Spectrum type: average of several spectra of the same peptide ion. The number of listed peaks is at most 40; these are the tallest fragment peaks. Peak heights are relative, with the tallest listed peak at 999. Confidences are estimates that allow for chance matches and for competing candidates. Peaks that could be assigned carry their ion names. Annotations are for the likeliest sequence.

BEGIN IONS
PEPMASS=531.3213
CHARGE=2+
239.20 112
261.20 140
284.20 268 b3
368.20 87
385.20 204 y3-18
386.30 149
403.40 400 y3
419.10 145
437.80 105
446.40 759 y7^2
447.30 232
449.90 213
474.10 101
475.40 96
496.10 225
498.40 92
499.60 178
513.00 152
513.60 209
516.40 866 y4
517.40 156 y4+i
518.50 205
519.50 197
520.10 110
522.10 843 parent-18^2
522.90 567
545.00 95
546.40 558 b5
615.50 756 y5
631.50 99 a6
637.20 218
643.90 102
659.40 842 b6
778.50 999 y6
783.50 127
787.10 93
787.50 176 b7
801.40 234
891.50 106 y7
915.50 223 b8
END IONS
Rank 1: GLLYVIQQK (0.99)
PTMs: none; Elemental formula: C50H84N12O13; Theoretical neutral mass: 1060.6281 Da; Matched intensity: 63%; Taxon: Schizosaccharomyces pombe; Stretches of unproven order: G1-L2

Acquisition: Organism of origin: Schizosaccharomyces pombe. Fragmentation mode: CID. The fragment scans are low resolution (about ±0.5 m/z).